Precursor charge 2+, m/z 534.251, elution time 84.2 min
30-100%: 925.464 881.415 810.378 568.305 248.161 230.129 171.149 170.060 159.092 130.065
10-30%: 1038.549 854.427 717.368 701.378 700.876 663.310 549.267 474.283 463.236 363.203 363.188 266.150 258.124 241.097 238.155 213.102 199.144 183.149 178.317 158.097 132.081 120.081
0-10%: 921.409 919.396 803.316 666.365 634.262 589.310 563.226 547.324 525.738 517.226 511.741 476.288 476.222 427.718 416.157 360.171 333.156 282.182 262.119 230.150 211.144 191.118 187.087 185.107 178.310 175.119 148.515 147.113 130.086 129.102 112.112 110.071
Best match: WAFNWDTK (confidence 0.99)
Mods: none; Elemental formula: C52H66N12O13; Monoisotopic mass: 1066.4872 Da; Explained intensity: 45%; Backbone bonds with an ion: 7 of 7
Ions assigned: 810.378 -> y6, 159.092 -> immonium W, 881.415 -> y7, 248.161 -> y2, 230.129 -> a2, 258.124 -> b2, 663.310 -> y5, 120.081 -> immonium F, 549.267 -> y4, 363.188 -> y3, 147.113 -> y1, 129.102 -> y1-H2O, 262.119 -> int(FN), 563.226 -> int(FNWD), 230.150 -> y2-H2O, 333.156 -> int(AFN), 130.086 -> y1-NH3, 525.738 -> p-NH3++, 416.157 -> int(NWD), 803.316 -> b6-NH3

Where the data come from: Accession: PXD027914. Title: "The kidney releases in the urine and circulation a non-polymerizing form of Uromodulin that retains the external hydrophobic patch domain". The sample was sourced from Homo sapiens. Recorded for this sample: method: Orbitrap Fusion Lumos, trypsin digest, EThcD. The proteins had been digested by trypsin. How were the ions fragmented? By HCD.